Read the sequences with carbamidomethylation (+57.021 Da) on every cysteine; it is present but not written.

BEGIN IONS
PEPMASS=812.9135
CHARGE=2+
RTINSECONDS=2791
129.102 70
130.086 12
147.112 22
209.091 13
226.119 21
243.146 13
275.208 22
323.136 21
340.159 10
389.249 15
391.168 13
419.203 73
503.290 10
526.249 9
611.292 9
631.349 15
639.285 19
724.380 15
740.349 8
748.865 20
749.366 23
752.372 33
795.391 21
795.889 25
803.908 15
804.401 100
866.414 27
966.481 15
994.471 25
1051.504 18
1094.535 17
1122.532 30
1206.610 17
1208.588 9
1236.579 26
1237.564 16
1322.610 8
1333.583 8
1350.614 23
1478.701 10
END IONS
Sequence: RFDGYLNQGANNKK
Probability: 99%
Mods: none; Formula: C70H109N23O22; Calculated monoisotopic mass: 1623.8118 Da; Mass error: +0.4 ppm; Share of listed intensity explained: 76%; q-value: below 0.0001; Taxon: Mus musculus
Peak annotations: [(129.102, "y1-H2O"), (130.086, "y1-NH3"), (147.112, "y1"), (243.146, "int NK"), (275.208, "y2"), (389.249, "y3"), (419.203, "b3"), (503.290, "y4"), (526.249, "b9^2"), (611.292, "a5"), (631.349, "y6"), (639.285, "b5"), (724.380, "a6"), (752.372, "b6"), (803.908, "precursor-H2O^2"), (804.401, "precursor-NH3^2"), (866.414, "b7"), (966.481, "a8"), (994.471, "b8"), (1051.504, "b9"), (1094.535, "a10"), (1122.532, "b10"), (1206.610, "y11"), (1236.579, "b11"), (1333.583, "b12-NH3"), (1350.614, "b12"), (1478.701, "b13")]

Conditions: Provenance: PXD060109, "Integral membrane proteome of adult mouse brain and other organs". The analysed material came from Mus musculus. Experimental condition: genotype: wild type; material: intestine; extract: integral membrane fraction (carbonate-extracted); time: adult. Digestion enzyme: trypsin.